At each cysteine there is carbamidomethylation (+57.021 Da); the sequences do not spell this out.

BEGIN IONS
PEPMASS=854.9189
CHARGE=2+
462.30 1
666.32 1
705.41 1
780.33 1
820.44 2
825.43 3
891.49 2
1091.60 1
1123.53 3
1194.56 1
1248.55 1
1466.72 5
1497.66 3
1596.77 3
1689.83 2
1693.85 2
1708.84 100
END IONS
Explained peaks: [(1708.84, "precursor"), (1466.72, "y13"), (891.49, "y8"), (820.44, "y7"), (705.41, "y6"), (1091.60, "y10"), (462.30, "y4")]
Matches:
1) LEEDMSLADKDLTTK (0.90)
Modifications: none; Mass error: -0.3 ppm; Matched intensity: 85%; Cleavages seen: 6 of 14; Protein: Protein AHNAK2 (AHNAK2, Q8IVF2); Taxon: Homo sapiens; Observed mass: 1707.823 Da; Residues the ladder does not order: L1-E2, E3-M5, S6-L7, K10-D11, L12-K15

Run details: Taxonomy: Homo sapiens. Digestion was done with trypsin. The instrument used was timsTOF Pro. Where isotope peaks gave a fragment's charge, it was converted to its singly charged m/z.